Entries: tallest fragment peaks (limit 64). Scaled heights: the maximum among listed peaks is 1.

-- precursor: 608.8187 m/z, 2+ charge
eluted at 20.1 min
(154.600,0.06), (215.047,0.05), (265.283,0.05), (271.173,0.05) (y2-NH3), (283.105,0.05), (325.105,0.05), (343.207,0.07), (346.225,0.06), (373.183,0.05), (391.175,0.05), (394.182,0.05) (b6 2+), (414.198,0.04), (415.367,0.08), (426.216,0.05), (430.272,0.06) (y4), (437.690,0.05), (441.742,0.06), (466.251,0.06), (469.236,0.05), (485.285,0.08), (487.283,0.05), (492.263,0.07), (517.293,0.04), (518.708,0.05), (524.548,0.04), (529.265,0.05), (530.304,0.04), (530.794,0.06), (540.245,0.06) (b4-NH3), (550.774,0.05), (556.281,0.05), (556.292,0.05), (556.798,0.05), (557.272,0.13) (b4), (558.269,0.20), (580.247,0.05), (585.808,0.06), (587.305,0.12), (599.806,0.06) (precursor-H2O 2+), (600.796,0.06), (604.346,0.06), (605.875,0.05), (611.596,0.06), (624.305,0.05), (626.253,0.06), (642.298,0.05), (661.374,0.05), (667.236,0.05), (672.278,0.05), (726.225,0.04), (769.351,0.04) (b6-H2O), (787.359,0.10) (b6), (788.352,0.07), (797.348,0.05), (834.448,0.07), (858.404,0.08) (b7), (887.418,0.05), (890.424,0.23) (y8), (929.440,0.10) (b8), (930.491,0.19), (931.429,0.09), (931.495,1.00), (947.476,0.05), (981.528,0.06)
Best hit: (cam)-LRDDTEAAIR
Certainty: 45%
Runners-up: n/a
Observed mass: 1215.623 Da

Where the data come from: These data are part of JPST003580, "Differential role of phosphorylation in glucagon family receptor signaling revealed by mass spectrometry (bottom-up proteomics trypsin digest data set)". The sample was taken from Homo sapiens. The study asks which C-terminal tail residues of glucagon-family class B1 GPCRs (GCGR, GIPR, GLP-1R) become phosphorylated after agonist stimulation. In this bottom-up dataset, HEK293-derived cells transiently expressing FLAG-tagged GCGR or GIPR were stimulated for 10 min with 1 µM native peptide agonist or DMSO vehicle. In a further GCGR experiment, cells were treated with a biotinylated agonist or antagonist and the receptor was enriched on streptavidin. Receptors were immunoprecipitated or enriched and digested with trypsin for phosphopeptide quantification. Experimental condition: strain: FreeStyle 293-F; material: cells; treatment: vehicle (DMSO); time: 10 min. Digest: trypsin.